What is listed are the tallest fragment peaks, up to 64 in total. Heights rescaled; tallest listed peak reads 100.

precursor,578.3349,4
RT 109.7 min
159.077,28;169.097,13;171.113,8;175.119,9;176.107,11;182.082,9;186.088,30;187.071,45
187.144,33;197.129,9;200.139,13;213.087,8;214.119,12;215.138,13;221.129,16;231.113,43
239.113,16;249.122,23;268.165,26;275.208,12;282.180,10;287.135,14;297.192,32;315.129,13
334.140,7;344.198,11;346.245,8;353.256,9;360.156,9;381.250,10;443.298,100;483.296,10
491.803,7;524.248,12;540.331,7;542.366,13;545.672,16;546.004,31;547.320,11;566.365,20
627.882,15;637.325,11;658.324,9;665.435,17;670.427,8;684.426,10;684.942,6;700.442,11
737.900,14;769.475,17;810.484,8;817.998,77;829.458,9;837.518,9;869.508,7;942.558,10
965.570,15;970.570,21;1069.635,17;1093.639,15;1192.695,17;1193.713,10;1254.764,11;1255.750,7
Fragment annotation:
  275.208 y2 +KK
  346.245 y3 +A
  443.298 y4 +P
  542.366 y5 +V
  670.427 y6 +Q
  970.570 y9 +TAQ
  1069.635 y10 +V
  1254.764 y11 +K[Carbamidomethyl]
  627.882 y11^2
  684.426 y12^2 +L
  769.475 y14^2 +GL
  817.998 y15^2 +P
  545.672 y15^3
  186.088 b3 +GAG
  315.129 b4 +E
  658.324 b7-H2O
  287.135 a4
  268.165 internal LPG
  297.192 internal PAK
  334.140 internal GEF
  381.250 internal LPGL
  566.365 internal PGLLK[Carbamidomethyl]
  665.435 internal PGLLK[Carbamidomethyl]V
  546.004 y15^3 M+1
Proposed sequence: GAGEFTLPGLLK[Carbamidomethyl]VTAQQVPAKK 0.90
Modifications: carbamidomethylation on K12 | Error: -0.1 ppm | Bonds covered: 13 of 21 | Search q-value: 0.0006 | Protein match: Histone-like DNA-binding protein (Rmet_4742, Q1LE22) | Neutral mass: 2309.310 Da

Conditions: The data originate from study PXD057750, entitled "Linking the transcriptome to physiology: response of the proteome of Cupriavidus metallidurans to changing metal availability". Sample organism: Cupriavidus metallidurans CH34. Sample details: medium: Tris-buffered mineral salt medium with sodium gluconate. The peptides result from digestion with trypsin. Instrument used: Orbitrap Exploris 480. Fragmentation used: HCD.